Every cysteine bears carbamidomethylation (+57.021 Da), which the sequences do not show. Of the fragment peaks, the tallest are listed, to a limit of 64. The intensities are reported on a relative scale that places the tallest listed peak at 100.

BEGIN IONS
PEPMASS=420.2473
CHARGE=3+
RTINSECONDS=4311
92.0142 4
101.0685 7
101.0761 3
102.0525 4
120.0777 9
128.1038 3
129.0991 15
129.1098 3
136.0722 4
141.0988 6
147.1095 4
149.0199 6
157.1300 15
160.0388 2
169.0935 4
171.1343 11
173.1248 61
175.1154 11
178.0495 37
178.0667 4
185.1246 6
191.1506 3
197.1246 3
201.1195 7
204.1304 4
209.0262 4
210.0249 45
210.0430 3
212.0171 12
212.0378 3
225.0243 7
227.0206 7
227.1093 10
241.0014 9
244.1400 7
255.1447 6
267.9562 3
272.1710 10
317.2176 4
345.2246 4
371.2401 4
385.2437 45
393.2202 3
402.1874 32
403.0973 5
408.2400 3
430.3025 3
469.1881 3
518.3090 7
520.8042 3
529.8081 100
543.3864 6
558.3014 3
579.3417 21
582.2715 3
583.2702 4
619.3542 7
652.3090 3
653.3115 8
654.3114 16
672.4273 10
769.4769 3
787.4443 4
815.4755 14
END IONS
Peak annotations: 272.1710 y2, 371.2401 y3, 518.3090 y4, 619.3542 y5, 815.4755 y7, 408.2400 y7^2, 529.8081 y9^2, 579.3417 y10^2, 255.1447 y2-NH3, 520.8042 y9-H2O^2
Sequence: TVSRPVTFVPR
Assignment confidence: near certain, 99%
Molecular formula: C57H95N17O15 | Bonds covered: 7 of 10 | Observed mass: 1257.720 Da | Specificity: one end was not made by the enzyme | Residues the ladder does not order: S3-R4, P5-V6, P10-R11

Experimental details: The study covers Homo sapiens and Mus musculus. Proteins were subjected to digestion with trypsin. The peptides were measured on Q Exactive.